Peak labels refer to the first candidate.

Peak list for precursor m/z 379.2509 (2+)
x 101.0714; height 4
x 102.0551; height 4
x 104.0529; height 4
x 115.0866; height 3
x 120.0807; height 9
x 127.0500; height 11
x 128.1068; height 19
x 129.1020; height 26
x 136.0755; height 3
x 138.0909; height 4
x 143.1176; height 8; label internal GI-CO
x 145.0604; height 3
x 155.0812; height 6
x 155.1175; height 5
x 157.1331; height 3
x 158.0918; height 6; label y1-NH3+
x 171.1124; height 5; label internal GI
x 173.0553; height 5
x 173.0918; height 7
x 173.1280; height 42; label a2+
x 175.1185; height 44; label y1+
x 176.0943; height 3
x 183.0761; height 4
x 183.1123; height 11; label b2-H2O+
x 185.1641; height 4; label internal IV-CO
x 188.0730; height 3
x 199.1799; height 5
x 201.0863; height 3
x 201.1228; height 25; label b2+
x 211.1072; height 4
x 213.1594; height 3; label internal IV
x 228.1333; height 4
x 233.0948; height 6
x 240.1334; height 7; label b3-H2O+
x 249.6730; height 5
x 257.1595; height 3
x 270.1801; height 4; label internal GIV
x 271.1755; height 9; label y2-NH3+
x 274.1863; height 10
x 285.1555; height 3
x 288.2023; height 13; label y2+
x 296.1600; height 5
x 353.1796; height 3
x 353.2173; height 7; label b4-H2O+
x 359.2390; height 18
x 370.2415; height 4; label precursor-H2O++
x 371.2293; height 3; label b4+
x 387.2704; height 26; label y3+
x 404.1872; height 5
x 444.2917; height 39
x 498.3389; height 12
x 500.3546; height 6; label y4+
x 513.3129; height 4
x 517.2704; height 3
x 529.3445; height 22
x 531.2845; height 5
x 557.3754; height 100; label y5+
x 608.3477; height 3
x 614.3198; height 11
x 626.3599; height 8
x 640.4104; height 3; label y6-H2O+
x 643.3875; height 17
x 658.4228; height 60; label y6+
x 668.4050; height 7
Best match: VTGIVLR
Match probability: 0.99
PTMs: none
Mass error: +1.9 ppm
Observed mass: 756.487 Da
Order not fixed by the main ion series: none
Apparently also in the isolation window: LNGIALR, 2+, precursor 378.74. Ions: b2+ = 228.1333, b3+ = 285.1555, y3+ = 359.2390, y5+ = 529.3445, y6+ = 643.3875

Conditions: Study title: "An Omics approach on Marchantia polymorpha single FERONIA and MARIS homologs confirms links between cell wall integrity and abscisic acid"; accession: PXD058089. Sample organism: Marchantia polymorpha. The sample: run type: fraction series; material: thallus with rhizoids; pooled conditions: Tak-1, Tak-2, Mpfer-1, Mpmri-1; extract: strong cation exchange fractionation; fraction: SCX fraction 7. Cleaved with trypsin. Recorded with HCD fragmentation (instrument: Q Exactive Plus).